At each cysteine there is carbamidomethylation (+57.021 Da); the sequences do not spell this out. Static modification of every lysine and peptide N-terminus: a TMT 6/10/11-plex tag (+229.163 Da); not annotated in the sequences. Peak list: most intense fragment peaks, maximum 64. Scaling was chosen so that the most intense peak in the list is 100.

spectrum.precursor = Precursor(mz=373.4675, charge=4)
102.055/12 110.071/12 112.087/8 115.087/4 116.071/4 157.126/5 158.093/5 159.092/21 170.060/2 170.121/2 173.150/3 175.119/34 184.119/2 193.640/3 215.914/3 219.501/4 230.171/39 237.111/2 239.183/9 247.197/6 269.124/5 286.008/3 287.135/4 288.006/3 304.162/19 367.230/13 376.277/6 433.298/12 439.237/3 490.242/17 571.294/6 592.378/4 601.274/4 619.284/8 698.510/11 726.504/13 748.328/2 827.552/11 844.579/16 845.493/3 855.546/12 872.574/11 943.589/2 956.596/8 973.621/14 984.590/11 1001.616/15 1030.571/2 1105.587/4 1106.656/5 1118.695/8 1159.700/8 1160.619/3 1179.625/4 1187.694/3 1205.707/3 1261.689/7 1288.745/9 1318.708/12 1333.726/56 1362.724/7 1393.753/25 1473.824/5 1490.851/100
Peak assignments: 102.06 -> imm. E | 112.09 -> imm. R-NH3 | 158.09 -> y1-NH3 | 159.09 -> imm. W | 175.12 -> y1 | 193.64 -> b1 2+ | 230.17 -> tag ion | 237.11 -> y3-NH3 2+ | 287.14 -> y2-NH3 | 304.16 -> y2 | 490.24 -> y3 | 601.27 -> y4-H2O | 619.28 -> y4 | 726.50 -> b2-NH3 | 748.33 -> y5 | 844.58 -> a3 | 855.55 -> b3-NH3 | 872.57 -> b3 | 973.62 -> a4 | 984.59 -> b4-NH3 | 1001.62 -> b4 | 1105.59 -> y6 | 1159.70 -> a5 | 1187.69 -> b5 | 1490.85 -> parent
Ranked matches:
1. RKEEWER: high
Mods: only the fixed ones; Formula: C60[13C]8H109N17[15N]2O18; Theoretical neutral mass: 1489.8407 Da; Matched intensity: 57%; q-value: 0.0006; Observed mass: 1489.841 Da; Order taken from the database: none

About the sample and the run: Species sampled: Homo sapiens. Conditions of this sample: strain: iPSC line with NKX2-1 GFP and SFTPC tdTomato reporters; material: iPSC-derived alveolar epithelial type 2 cells; genotype: doxycycline-inducible KRAS G12D in AAVS1; extract: whole proteome; tmt mix: doxycycline vs vehicle. The peptides come from proteins digested with trypsin. MS instrument: Q Exactive HF-X. Where isotope peaks gave a fragment's charge, it was converted to its singly charged m/z.